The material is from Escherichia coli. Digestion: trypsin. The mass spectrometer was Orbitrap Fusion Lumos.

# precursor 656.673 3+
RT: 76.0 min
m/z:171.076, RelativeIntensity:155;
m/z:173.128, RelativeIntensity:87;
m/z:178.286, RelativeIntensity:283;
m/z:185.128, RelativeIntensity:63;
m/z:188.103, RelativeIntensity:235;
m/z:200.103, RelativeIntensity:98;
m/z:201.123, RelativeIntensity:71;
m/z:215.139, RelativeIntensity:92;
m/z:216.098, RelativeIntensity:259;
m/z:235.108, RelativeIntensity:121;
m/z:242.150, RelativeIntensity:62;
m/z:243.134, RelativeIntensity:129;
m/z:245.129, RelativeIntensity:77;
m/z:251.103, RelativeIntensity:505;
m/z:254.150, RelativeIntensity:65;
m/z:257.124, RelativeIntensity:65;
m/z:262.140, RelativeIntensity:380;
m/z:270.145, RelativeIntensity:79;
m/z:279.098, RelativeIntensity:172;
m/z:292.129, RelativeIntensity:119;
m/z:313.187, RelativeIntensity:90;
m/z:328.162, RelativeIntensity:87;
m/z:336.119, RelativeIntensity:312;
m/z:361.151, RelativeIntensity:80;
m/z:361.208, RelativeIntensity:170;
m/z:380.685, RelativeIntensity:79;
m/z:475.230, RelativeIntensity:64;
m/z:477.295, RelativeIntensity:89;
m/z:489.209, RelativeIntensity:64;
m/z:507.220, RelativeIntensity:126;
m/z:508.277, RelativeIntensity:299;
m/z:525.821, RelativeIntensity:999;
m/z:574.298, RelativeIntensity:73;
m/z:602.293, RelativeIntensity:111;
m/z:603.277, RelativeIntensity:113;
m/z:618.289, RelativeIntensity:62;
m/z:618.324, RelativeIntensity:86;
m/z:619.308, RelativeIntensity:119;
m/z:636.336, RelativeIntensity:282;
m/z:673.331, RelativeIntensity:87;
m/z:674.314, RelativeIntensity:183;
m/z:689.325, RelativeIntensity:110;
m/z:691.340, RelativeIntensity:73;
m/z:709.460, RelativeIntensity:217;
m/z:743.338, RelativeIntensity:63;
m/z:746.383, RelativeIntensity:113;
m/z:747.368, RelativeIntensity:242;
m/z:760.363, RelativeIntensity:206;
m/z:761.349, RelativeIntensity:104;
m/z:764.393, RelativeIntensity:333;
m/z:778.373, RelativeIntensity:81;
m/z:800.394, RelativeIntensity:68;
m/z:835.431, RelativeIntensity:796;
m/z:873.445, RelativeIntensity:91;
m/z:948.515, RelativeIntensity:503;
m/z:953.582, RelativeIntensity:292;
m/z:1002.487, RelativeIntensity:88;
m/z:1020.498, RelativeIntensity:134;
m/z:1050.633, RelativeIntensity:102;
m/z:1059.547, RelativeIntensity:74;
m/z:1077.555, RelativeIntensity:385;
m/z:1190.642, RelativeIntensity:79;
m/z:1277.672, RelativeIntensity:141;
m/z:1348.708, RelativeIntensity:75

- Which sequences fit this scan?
  NTYGALASLELAQQFVDK [firm, 99%]

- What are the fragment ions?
  173.13 SL-CO internal | 185.13 AL internal | 188.10 a2 | 200.10 AQ internal | 201.12 SL internal | 215.14 LE-CO internal | 216.10 b2 | 242.15 GAL internal | 243.13 LE internal | 257.12 QQ internal | 262.14 y2 | 292.13 YGA internal | 313.19 LAQ internal | 328.16 AQQ internal | 361.15 b3-H2O | 361.21 y3 | 475.23 AQQF internal | 489.21 b5-H2O | 507.22 b5 | 508.28 y4 | 602.29 b6-H2O | 603.28 b6-NH3 | 618.32 y5-H2O | 619.31 y5-NH3 | 636.34 y5 | 673.33 b7-H2O | 674.31 b7-NH3 | 691.34 b7 | 746.38 y6-H2O | 747.37 y6-NH3 | 760.36 b8-H2O | 761.35 b8-NH3 | 764.39 y6 | 778.37 b8 | 835.43 y7 | 873.45 b9-H2O | 948.52 y8 | 1002.49 b10-H2O | 1020.50 b10 | 1059.55 y9-H2O | 1077.56 y9 | 1190.64 y10 | 1277.67 y11 | 1348.71 y12

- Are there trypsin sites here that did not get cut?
  There are none.

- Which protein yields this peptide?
  Ancillary SecYEG translocon subunit (yfgM, P76576), residues 84 to 101.